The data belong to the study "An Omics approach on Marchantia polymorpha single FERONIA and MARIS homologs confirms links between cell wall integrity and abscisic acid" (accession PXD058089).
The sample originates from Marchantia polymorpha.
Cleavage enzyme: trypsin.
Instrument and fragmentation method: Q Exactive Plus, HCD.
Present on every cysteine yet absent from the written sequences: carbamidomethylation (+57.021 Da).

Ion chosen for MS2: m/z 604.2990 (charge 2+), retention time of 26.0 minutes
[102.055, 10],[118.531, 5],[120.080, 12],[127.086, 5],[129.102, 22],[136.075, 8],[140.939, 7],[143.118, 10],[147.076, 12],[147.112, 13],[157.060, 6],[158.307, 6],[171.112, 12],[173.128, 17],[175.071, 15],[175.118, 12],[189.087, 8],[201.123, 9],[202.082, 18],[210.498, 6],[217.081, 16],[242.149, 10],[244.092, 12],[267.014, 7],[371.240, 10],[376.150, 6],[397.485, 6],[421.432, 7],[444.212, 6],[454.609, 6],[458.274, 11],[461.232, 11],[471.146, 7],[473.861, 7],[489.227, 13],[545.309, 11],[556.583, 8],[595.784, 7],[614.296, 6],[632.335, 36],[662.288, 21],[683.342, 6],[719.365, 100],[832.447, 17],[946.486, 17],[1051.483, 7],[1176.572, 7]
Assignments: 175.118 y1 +R, 371.240 y3 +PV, 458.274 y4 +S, 545.309 y5 +S, 632.335 y6 +S, 719.365 y7 +S, 832.447 y8 +L, 946.486 y9 +N, 175.071 b2 +SS, 376.150 b4 +SN, 489.227 b5 +L, 157.060 b2-H2O, 244.092 b3-H2O, 147.076 a2, 461.232 a5, 595.784 precursor-NH3++, 173.128 int. LS-CO, 201.123 int. LS, 202.082 int. SN
Leading candidate: SSSNLSSSSPVR (prob. 99%)
Chemical formula: C47H82N16O21
Theoretical neutral mass: 1206.5840 Da
Explained intensity: 57%
Backbone bonds with an ion: 9 of 11
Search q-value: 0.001